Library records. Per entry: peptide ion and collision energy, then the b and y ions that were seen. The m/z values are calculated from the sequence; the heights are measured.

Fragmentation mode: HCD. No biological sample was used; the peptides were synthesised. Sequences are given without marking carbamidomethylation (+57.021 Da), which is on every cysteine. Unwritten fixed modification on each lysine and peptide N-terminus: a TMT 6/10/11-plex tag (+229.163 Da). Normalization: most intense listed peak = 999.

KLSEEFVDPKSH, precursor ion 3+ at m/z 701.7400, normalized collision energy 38
156.077	480	y1
243.109	190	y2
294.218	130	b1^2+
349.213	240	y4^2+
350.760	100	b2^2+
394.276	150	b3^2+
406.727	40	y5^2+
458.797	300	b4^2+
523.318	739	b5^2+
587.428	190	b1
596.853	330	b6^2+
600.367	80	y3
646.387	110	b7^2+
697.419	999	y4
700.512	60	b2
703.900	539	b8^2+
787.544	30	b3
812.446	100	y5
911.515	30	y6
916.587	80	b4
1045.629	150	b5
1058.583	30	y7
1192.698	80	b6
1291.766	20	b7
1406.793	120	b8

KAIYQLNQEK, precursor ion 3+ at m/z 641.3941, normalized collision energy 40
294.218	220	b1^2+
329.736	659	b2^2+
376.276	579	y1
386.278	889	b3^2+
467.810	709	b4^2+
505.318	390	y2
531.839	999	b5^2+
587.428	270	b1
588.381	150	b6^2+
633.377	290	y3
645.403	160	b7^2+
658.465	290	b2
709.432	40	b8^2+
747.420	470	y4
771.549	270	b3
773.953	30	b9^2+
860.504	250	y5
934.613	230	b4
988.562	90	y6
1062.671	210	b5
1151.626	100	y7
1175.755	30	b6
1264.710	20	y8
1289.798	50	b7
1335.747	20	y9

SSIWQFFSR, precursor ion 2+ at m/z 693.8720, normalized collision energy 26
175.119	999	y1
262.151	240	y2
317.202	579	b1
404.234	320	b2
409.219	260	y3
517.318	869	b3
684.346	599	y5
703.398	589	b4
831.456	909	b5
870.426	769	y6
978.525	889	b6
983.510	340	y7
1070.542	809	y8
1125.593	579	b7
1212.625	719	b8

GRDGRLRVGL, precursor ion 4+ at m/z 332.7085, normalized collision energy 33
132.102	333	y1
189.123	210	y2
222.150	280	b2^2+
222.650	53	y4^2+
257.819	210	b5^3+
279.664	736	b3^2+
287.192	158	b1
288.192	53	y3
295.514	35	b6^3+
308.174	70	b4^2+
347.547	123	b7^3+
347.881	105	y9^3+
380.570	88	b8^3+
385.753	999	y7^2+
399.577	333	b9^3+
442.767	210	b6^2+
443.267	263	y8^2+
444.293	280	y4
557.377	158	y5
615.341	18	b4

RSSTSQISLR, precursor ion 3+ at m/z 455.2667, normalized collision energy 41
175.119	999	y1
193.639	120	b1^2+
237.155	30	b2^2+
280.671	20	b3^2+
288.203	110	y2
331.195	20	b4^2+
374.711	120	b5^2+
375.235	490	y3
386.271	40	b1
402.732	40	y7^2+
438.740	649	b6^2+
488.319	390	y4
495.283	120	b7^2+
538.799	70	b8^2+
616.378	240	y5
703.410	240	y6
748.415	90	b5
804.457	50	y7
876.474	160	b6
891.489	40	y8
978.521	100	y9